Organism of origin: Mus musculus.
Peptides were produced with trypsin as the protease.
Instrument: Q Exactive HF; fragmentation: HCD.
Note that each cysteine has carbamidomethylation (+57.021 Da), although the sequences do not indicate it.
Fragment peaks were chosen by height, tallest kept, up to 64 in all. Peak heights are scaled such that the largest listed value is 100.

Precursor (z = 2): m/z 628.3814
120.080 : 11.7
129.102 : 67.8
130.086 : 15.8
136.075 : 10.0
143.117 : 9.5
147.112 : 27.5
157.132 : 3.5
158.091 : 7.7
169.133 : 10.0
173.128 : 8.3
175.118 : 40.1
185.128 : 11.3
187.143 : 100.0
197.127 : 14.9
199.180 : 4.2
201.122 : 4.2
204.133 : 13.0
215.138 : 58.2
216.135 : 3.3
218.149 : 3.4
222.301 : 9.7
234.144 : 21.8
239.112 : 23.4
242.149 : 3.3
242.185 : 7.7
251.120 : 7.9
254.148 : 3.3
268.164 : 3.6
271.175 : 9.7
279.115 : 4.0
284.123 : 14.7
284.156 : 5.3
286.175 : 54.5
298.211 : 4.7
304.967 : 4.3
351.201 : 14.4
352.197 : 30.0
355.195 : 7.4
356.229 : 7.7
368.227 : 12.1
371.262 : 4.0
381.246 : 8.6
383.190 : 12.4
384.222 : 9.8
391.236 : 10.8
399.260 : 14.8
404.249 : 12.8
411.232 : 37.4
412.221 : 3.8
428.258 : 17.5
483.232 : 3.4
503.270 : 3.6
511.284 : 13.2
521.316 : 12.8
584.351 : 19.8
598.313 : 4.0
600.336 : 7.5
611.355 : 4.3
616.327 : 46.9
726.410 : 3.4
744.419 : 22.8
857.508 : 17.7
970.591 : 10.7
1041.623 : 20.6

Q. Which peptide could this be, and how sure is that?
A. TLALIKPDAVSK
Certainty: 99%

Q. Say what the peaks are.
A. 147.11 -> y1 | 234.14 -> y2 | 404.25 -> y4 | 616.33 -> y6 | 744.42 -> y7 | 857.51 -> y8 | 970.59 -> y9 | 1041.62 -> y10 | 521.32 -> y10++ | 215.14 -> b2 | 286.18 -> b3 | 399.26 -> b4 | 129.10 -> y1-H2O | 130.09 -> y1-NH3 | 216.14 -> y2-H2O | 598.31 -> y6-H2O | 726.41 -> y7-H2O | 197.13 -> b2-H2O | 268.16 -> b3-H2O | 381.25 -> b4-H2O | 187.14 -> a2 | 371.26 -> a4 | 157.13 -> int LA-CO | 185.13 -> int LA | 242.19 -> int IK | 284.12 -> int PDA | 298.21 -> int LAL | 383.19 -> int PDAV | 412.22 -> int KPDA

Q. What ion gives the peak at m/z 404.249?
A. The peak at m/z 404.249 is the ion y4, which here means the last 4 residues (AVSK), charge 1+.

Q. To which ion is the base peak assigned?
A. The peak at m/z 187.143 is assigned to a2, which represents the first 2 residues (TL), charge 1+, minus CO.

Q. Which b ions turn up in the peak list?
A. b2, b3 and b4.

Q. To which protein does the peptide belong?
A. Nucleoside diphosphate kinase homolog 7 (Nme7, Q9QXL8), residues 113 to 124.